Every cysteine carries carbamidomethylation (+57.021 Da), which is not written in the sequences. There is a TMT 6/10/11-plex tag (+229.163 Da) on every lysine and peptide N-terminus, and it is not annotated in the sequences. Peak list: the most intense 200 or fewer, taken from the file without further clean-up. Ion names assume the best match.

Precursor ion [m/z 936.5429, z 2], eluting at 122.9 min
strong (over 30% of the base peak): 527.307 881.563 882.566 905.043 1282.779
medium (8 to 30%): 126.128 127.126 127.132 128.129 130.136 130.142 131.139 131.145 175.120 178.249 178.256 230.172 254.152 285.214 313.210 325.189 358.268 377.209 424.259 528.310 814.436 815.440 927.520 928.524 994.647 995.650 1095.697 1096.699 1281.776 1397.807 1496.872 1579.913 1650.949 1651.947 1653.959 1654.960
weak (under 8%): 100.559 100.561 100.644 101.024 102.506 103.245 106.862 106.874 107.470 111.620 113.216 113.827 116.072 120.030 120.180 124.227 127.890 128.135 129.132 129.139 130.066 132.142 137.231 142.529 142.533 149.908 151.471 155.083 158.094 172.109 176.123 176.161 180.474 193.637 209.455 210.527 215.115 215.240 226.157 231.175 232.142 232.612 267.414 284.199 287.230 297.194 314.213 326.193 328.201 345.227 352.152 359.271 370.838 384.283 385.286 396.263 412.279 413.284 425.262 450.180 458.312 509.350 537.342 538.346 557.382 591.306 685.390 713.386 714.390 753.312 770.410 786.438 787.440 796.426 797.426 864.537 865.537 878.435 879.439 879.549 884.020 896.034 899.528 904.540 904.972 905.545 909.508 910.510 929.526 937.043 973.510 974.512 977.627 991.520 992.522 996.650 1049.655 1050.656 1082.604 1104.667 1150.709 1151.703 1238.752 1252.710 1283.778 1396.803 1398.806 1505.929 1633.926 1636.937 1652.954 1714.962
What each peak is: y1 175.120; y2 232.142; y3 345.227; y4 458.312; y5 557.382; y9 881.563; y10 994.647; y11 1095.697; y12 1281.776; y13 1396.803; b1 377.209; b3 591.306; b5 878.435; b6 991.520; y1-17 158.094; y2-17 215.115; y3-17 328.201; y9-17 864.537; y10-17 977.627; b2-64 412.279; b3-64 527.307; b4-64 713.386; b5-64 814.436; b6-64 927.520; b6-18 973.510; parent-64(2+) 904.540; int PGV 254.152; int AVI 284.199; int PGVA 325.189; int PGVAV 424.259; int PGVAVI 537.342; intact tag 230.172; reporter ion 126.128; reporter ion 127.126; reporter ion 127.132; reporter ion 128.129; reporter ion 128.135; reporter ion 129.132; reporter ion 129.139; reporter ion 130.136; reporter ion 130.142; reporter ion 131.139; reporter ion 131.145; reporter ion isotope 132.142; y1 isotope 176.123; intact tag isotope 231.175; int PGVA isotope 326.193; b2-64 isotope 413.284; int PGVAV isotope 425.262; b3-64 isotope 528.310; int PGVAVI isotope 538.346; b5-64 isotope 815.440; y9-17 isotope 865.537; b5 isotope 879.439; y9 isotope 882.566; b6-64 isotope 928.524; b6-64 2nd isotope 929.526; b6 isotope 992.522; y10 isotope 995.650; y10 2nd isotope 996.650
Possible identities:
1. M[Oxidation]VDWTIPGVAVILGR	secure, 99%
Mods: oxidation on M1
Monoisotopic mass: 1871.0542 Da
Intensity explained: 52%
Backbone bonds with an ion: 11 of 14
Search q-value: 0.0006
Protein match: CO-methylating acetyl-CoA synthase (Dhaf_2797, B8FXA2)
Protein positions: 145-159

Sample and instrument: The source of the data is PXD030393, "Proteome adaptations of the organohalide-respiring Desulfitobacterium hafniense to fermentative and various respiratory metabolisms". Sample: Desulfitobacterium hafniense DCB-2. Sample conditions: strain: DCB-2; material: cells; extract: OFF-Gel peptide fraction; fraction: 07. Proteins were subjected to digestion with trypsin. Data were collected with HCD fragmentation on Orbitrap Fusion Lumos.